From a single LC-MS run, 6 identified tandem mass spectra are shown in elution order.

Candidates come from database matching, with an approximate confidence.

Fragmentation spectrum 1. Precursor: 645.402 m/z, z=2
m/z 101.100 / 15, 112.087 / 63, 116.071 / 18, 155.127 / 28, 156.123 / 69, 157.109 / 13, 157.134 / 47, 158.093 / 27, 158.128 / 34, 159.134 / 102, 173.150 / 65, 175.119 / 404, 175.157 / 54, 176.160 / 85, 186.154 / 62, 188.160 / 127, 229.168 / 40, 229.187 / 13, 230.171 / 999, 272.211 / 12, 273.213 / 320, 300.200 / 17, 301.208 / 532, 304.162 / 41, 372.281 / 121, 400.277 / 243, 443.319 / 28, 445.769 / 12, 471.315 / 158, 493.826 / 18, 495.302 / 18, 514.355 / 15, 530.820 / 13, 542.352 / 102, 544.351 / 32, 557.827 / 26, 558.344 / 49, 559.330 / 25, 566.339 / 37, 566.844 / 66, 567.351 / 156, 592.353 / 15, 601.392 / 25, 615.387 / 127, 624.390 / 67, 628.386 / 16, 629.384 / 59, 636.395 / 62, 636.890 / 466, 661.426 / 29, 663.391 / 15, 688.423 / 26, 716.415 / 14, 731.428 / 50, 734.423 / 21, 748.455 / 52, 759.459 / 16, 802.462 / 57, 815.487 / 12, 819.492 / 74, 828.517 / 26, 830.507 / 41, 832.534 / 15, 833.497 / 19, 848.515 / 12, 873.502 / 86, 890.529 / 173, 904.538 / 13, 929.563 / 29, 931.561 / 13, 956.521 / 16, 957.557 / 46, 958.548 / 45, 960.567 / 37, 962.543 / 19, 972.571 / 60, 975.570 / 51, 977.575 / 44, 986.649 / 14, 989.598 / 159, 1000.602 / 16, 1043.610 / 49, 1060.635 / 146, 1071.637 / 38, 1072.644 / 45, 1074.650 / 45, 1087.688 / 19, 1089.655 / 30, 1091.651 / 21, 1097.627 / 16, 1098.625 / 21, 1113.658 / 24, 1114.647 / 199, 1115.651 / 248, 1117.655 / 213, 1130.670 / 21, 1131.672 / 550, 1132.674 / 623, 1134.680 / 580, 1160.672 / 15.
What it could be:
* [TMT6plex]-AVAASK[TMT6plex]ER | very strong, 99%
Theoretical neutral mass: 1288.7869 Da
Labelled peaks: 175.119 = y_1+, 304.162 = y_2+, 661.426 = y_3+, 748.455 = y_4+, 819.492 = y_5+, 890.529 = y_6+, 445.769 = y_6++, 989.598 = y_7+, 495.302 = y_7++, 301.208 = b_1+, 400.277 = b_2+, 471.315 = b_3+, 542.352 = b_4+, 629.384 = b_5+, 986.649 = b_6+, 493.826 = b_6++, 558.344 = b_7++, 157.109 = y_1-H2O+, 158.093 = y_1-NH3+, 731.428 = y_4-NH3+, 802.462 = y_5-NH3+, 873.502 = y_6-NH3+, 972.571 = y_7-NH3+, 273.213 = a_1+, 372.281 = a_2+, 443.319 = a_3+, 514.355 = a_4+, 601.392 = a_5+, 636.395 = parent-H2O++, 636.890 = parent-NH3++, 112.087 = immonium R-NH3, 230.171 = whole tag

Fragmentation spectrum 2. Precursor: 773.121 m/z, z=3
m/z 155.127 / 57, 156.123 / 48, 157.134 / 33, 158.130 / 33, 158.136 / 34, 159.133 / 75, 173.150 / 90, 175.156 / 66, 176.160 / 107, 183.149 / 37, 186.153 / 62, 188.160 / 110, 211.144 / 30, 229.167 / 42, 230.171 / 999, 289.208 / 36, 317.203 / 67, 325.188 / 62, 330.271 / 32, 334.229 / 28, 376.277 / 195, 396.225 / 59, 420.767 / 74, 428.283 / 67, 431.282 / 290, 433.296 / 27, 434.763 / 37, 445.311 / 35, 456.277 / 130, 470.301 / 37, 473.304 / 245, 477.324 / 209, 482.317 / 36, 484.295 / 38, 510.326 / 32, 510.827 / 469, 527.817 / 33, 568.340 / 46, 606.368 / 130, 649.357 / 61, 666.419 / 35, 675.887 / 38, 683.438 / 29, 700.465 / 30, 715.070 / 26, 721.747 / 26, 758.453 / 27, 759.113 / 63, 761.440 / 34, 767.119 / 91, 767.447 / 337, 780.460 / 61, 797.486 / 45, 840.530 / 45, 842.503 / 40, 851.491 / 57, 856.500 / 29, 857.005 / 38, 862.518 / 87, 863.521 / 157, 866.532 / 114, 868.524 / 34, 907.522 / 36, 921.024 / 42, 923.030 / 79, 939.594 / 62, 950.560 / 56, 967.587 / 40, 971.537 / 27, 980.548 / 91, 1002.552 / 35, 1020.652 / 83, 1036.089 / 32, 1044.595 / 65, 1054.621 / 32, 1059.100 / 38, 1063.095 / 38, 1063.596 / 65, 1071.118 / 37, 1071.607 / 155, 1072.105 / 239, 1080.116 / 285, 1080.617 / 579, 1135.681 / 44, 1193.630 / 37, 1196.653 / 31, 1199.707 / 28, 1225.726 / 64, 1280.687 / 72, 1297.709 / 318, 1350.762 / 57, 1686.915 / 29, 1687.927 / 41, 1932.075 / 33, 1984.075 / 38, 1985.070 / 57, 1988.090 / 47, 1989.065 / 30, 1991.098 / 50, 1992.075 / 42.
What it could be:
* [TMT6plex]-SRPLNAVSQDGK[TMT6plex]ETK[TMT6plex] | very strong, 99%
Theoretical neutral mass: 2316.3370 Da
Labelled peaks: 376.277 = y_1+, 477.324 = y_2+, 606.368 = y_3+, 482.317 = y_4++, 1020.652 = y_5+, 510.827 = y_5++, 1135.681 = y_6+, 568.340 = y_6++, 1350.762 = y_8+, 675.887 = y_8++, 923.030 = y_13++, 317.203 = b_1+, 473.304 = b_2+, 683.438 = b_4+, 797.486 = b_5+, 868.524 = b_6+, 434.763 = b_6++, 967.587 = b_7+, 484.295 = b_7++, 1054.621 = b_8+, 527.817 = b_8++, 1297.709 = b_10+, 649.357 = b_10++, 856.500 = b_12++, 921.024 = b_13++, 971.537 = b_14++, 456.277 = b_2-NH3+, 666.419 = b_4-NH3+, 780.460 = b_5-NH3+, 851.491 = b_6-NH3+, 950.560 = b_7-NH3+, 1280.687 = b_10-NH3+, 289.208 = a_1+, 445.311 = a_2+, 840.530 = a_6+, 939.594 = a_7+, 767.119 = parent-H2O+++, 767.447 = parent-NH3+++, 325.188 = internal PLN, 396.225 = internal PLNA, 230.171 = whole tag, 857.005 = b_12++ isotope

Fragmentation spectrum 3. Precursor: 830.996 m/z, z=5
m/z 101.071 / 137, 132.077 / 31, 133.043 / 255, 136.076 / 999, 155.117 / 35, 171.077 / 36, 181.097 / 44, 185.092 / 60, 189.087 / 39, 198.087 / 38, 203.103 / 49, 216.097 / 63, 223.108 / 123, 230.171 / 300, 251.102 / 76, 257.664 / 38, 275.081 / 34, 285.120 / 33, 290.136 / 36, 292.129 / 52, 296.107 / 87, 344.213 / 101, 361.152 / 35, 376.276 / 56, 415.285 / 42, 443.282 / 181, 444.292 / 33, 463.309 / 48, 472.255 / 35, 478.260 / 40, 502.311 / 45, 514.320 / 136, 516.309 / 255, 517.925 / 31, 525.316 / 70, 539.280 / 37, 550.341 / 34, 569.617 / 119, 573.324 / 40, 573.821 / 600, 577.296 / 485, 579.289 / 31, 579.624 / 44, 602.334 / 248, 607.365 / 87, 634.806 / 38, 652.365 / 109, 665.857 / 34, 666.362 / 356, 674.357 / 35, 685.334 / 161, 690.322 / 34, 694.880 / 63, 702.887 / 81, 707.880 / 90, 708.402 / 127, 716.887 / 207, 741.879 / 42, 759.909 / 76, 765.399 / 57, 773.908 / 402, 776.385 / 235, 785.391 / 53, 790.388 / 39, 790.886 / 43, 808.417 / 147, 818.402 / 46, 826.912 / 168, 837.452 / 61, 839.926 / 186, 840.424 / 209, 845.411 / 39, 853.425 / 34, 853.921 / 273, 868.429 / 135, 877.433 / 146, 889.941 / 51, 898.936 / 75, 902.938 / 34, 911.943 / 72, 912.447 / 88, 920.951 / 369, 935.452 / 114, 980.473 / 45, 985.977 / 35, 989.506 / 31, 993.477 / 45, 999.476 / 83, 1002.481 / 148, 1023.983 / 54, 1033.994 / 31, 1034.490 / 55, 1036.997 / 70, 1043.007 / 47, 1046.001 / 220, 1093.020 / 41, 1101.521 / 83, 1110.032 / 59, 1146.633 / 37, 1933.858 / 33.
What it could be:
* [TMT6plex]-NVAC[Carbamidomethyl]K[TMT6plex]NGQTNC[Carbamidomethyl]YQSYSTM[Oxidation]SITDC[Carbamidomethyl]RETGSSK[TMT6plex] | very strong, 99%
Theoretical neutral mass: 4149.9432 Da | Protein: Ribonuclease pancreatic (RNASE1, P61823)
Labelled peaks: 376.276 = y_1+, 463.309 = y_2+, 550.341 = y_3+, 607.365 = y_4+, 708.402 = y_5+, 837.452 = y_6+, 577.296 = y_8++, 634.806 = y_9++, 685.334 = y_10++, 741.879 = y_11++, 785.391 = y_12++, 1034.490 = y_16++, 344.213 = b_1+, 443.282 = b_2+, 514.320 = b_3+, 674.357 = b_4+, 516.309 = b_5++, 573.324 = b_6++, 853.425 = b_11++, 776.385 = y_12-H2O++, 1002.481 = y_16-CH4SO++, 707.880 = b_9-NH3++, 1033.994 = b_14-NH3++, 415.285 = a_2+, 101.071 = immonium Q, 133.043 = immonium C(cam), 136.076 = immonium Y, 230.171 = whole tag

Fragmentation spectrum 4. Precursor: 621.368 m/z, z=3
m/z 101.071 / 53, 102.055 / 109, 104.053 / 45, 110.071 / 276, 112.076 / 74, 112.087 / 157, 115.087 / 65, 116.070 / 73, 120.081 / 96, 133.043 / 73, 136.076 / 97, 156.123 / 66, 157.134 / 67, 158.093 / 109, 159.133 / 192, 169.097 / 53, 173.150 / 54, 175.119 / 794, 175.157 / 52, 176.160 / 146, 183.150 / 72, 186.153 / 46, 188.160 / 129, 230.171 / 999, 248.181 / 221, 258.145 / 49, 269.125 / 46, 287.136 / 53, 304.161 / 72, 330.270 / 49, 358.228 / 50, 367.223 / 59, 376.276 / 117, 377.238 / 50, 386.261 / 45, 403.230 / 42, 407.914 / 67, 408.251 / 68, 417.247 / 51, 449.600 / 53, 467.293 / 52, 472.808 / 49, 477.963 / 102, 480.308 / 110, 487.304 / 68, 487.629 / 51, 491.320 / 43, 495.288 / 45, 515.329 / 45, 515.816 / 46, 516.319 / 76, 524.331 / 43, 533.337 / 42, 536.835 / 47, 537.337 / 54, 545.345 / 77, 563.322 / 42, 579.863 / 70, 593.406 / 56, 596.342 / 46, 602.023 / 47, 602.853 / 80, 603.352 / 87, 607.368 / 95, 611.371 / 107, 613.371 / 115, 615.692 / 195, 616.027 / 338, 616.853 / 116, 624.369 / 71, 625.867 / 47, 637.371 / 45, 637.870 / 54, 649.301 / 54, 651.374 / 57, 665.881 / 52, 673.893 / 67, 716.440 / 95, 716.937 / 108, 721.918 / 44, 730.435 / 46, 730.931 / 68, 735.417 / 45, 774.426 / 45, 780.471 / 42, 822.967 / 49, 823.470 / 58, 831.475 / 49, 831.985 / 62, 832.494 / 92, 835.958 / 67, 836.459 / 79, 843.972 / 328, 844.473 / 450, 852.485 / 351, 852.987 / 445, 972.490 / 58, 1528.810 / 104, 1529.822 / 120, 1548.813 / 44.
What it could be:
* [TMT6plex]-FRK[TMT6plex]AQC[Carbamidomethyl]PIVER | very strong, 99%
Theoretical neutral mass: 1861.0762 Da | Protein: Small ribosomal subunit protein uS7 (Rps5, P97461)
Labelled peaks: 175.119 = y_1+, 304.161 = y_2+, 403.230 = y_3+, 516.319 = y_4+, 613.371 = y_5+, 972.490 = y_8+, 377.238 = b_1+, 533.337 = b_2+, 545.345 = b_5++, 673.893 = b_7++, 730.435 = b_8++, 844.473 = b_10++, 158.093 = y_1-NH3+, 287.136 = y_2-NH3+, 596.342 = y_5-NH3+, 515.329 = b_2-H2O+, 472.808 = b_4-NH3++, 536.835 = b_5-NH3++, 616.853 = b_6-NH3++, 721.918 = b_8-NH3++, 615.692 = parent-NH3+++, 101.071 = immonium Q, 102.055 = immonium E, 112.087 = immonium R-NH3, 120.081 = immonium F, 133.043 = immonium C(cam), 230.171 = whole tag, 537.337 = b_5-NH3++ isotope, 616.027 = parent-NH3+++ isotope, 730.931 = b_8++ isotope

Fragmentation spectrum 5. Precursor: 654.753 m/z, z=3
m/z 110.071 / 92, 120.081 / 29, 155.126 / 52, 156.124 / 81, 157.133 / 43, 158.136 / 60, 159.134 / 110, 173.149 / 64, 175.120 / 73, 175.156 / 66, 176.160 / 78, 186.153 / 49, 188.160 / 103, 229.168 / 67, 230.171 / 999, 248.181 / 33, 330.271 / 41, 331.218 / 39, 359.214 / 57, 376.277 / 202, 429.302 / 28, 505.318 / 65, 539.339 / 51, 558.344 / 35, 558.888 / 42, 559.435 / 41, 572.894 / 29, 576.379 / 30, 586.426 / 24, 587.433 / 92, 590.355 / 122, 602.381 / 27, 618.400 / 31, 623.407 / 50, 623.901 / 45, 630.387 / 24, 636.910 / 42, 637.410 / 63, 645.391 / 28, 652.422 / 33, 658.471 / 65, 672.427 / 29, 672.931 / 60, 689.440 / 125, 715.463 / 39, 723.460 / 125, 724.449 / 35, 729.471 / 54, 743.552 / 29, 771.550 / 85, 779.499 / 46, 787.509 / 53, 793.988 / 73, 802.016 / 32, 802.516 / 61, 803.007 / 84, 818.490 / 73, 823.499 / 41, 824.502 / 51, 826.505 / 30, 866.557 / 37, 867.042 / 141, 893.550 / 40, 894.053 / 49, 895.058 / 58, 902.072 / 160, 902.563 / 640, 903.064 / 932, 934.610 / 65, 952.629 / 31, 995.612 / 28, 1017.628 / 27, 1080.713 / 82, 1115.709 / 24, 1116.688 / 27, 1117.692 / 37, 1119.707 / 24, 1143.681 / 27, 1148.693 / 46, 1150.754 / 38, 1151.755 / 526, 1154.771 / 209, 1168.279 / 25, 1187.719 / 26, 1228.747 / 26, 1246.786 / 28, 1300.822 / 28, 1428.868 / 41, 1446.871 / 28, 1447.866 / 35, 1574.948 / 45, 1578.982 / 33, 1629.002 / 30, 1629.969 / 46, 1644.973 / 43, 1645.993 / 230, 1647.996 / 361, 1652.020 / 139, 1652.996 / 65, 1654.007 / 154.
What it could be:
* [TMT6plex]-EK[TMT6plex]AK[TMT6plex]EALEK[TMT6plex] | strong, 90%
Theoretical neutral mass: 1961.2333 Da | Protein: Lupus La protein homolog (Ssb, P32067)
Labelled peaks: 376.277 = y_1+, 505.318 = y_2+, 618.400 = y_3+, 689.440 = y_4+, 818.490 = y_5+, 1246.786 = y_7+, 623.901 = y_7++, 802.516 = y_8++, 359.214 = b_1+, 787.509 = b_3+, 572.894 = b_4++, 637.410 = b_5++, 672.931 = b_6++, 729.471 = b_7++, 793.988 = b_8++, 1228.747 = y_7-H2O+, 331.218 = a_1+, 230.171 = whole tag

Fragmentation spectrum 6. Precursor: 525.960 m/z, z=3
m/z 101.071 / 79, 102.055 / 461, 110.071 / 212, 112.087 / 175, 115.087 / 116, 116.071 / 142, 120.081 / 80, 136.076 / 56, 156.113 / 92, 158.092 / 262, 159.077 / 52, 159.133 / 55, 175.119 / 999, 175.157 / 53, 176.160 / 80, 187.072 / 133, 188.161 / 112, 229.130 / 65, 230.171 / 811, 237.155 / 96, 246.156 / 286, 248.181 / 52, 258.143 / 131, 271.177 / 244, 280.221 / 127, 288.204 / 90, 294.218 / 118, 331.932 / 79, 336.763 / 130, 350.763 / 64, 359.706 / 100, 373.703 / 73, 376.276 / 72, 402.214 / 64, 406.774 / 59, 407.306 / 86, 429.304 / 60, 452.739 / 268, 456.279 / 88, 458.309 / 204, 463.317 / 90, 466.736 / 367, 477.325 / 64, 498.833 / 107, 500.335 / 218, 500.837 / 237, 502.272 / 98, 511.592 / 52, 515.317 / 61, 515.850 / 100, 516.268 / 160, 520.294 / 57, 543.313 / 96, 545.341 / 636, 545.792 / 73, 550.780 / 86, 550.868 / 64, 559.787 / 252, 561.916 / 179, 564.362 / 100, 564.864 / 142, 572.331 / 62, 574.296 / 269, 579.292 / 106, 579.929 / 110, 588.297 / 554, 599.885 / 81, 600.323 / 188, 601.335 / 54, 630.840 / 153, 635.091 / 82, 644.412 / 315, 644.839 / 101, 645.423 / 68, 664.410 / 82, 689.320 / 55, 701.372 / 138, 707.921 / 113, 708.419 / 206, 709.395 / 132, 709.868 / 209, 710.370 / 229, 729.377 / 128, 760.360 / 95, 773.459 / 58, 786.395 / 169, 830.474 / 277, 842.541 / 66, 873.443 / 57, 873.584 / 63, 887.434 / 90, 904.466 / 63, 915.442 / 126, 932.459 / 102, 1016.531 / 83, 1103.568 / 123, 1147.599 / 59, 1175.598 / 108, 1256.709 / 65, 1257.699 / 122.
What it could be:
* [TMT6plex]-SRSGEGEVSGLLR | very strong, 99%
Theoretical neutral mass: 1574.8579 Da | Protein: Transcription intermediary factor 1-beta (Trim28, Q62318)
Labelled peaks: 175.119 = y_1+, 288.204 = y_2+, 458.309 = y_4+, 545.341 = y_5+, 644.412 = y_6+, 773.459 = y_7+, 830.474 = y_8+, 1016.531 = y_10+, 1103.568 = y_11+, 237.155 = b_2++, 373.703 = b_5++, 402.214 = b_6++, 932.459 = b_7+, 466.736 = b_7++, 516.268 = b_8++, 559.787 = b_9++, 588.297 = b_10++, 644.839 = b_11++, 158.092 = y_1-NH3+, 271.177 = y_2-NH3+, 456.279 = b_2-NH3+, 543.313 = b_3-NH3+, 729.377 = b_5-NH3+, 786.395 = b_6-NH3+, 915.442 = b_7-NH3+, 550.780 = b_9-H2O++, 579.292 = b_10-H2O++, 904.466 = a_7+, 159.077 = internal GE-CO, 187.072 = internal GE, 258.143 = internal SGL, 102.055 = immonium E, 112.087 = immonium R-NH3, 230.171 = whole tag

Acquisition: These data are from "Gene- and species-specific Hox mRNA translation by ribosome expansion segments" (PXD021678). The sample was obtained from Mus musculus. The study asks how a stem-loop in the 5' UTR of mouse Hoxa9 mRNA recruits ribosomes through rRNA expansion segment ES9S. RNA-protein complexes were pulled down with 4xS1m-aptamer fusion RNAs (Hoxa9 elements P3 and P4 in C3H/10T1/2 cell lysate; Hoxa9 IRES180 and an unrelated viral IRES in E11.5 embryo lysate) against an aptamer-only control, and quantified by TMT 6plex. 4xS1m aptamer RNA affinity pulldown from cryomilled lysates, RNase A elution, reduction/alkylation, trypsin digestion, C18 desalting, TMT 6plex labelling; nano-UPLC C18 180 min gradient, Orbitrap Elite data-dependent top-15 HCD. The sample: strain: C3H/10T1/2; material: cell lysate; extract: 4xS1m aptamer RNA pulldown, RNase A eluate. For digestion, trypsin was used. MS/MS on LTQ Orbitrap Elite, fragmentation by HCD.